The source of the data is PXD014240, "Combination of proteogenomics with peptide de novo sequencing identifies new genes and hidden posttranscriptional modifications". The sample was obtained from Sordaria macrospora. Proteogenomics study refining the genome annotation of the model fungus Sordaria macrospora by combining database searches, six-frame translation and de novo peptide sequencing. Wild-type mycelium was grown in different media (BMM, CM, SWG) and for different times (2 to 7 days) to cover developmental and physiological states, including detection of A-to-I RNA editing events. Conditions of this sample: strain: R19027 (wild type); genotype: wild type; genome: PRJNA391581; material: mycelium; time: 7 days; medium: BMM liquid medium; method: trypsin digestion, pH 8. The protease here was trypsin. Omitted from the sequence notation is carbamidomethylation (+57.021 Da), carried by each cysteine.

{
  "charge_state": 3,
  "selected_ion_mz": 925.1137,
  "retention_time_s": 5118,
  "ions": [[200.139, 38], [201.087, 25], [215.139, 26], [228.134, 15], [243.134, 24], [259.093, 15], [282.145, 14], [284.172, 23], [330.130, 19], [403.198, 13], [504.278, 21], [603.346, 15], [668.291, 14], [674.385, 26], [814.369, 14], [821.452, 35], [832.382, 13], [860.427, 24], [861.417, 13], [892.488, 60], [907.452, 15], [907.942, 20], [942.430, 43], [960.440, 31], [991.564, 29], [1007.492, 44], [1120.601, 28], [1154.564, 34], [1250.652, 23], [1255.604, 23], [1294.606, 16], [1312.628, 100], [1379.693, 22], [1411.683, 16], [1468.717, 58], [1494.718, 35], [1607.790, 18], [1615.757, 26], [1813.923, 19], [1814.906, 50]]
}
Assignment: QVAEEAGFQPTFGVGTFFTNDFVHK (90%)
Mods: none
Chemical formula: C129H181N31O38
Monoisotopic mass: 2772.3184 Da
Bonds covered: 11 of 24
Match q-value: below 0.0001
Precursor neutral mass: 2772.319 Da
Order not shown by the fragments: Q1-V2, A3-F8, P10-F12, T19-V23, H24-K25
Ions assigned: 200.139 [a2] | 201.087 [int(AE)] | 228.134 [b2] | 259.093 [int(EE)] | 282.145 [b3-NH3] | 284.172 [y2] | 330.130 [int(AEE)] | 403.198 [int(PTFG)] | 668.291 [b7-NH3] | 814.369 [b8-H2O] | 832.382 [b8] | 860.427 [y7] | 907.452 [y16++] | 942.430 [b9-H2O] | 960.440 [b9] | 1007.492 [y8] | 1154.564 [y9] | 1255.604 [y10] | 1294.606 [y11-H2O] | 1312.628 [y11] | 1411.683 [y12] | 1468.717 [y13]
Likely also present: EILDEEEVAFAVTLDR (2+), giving 243.134 [b2] | 504.278 [y4] | 603.346 [y5] | 674.385 [y6] | 821.452 [y7] | 892.488 [y8] | 1120.601 [y10]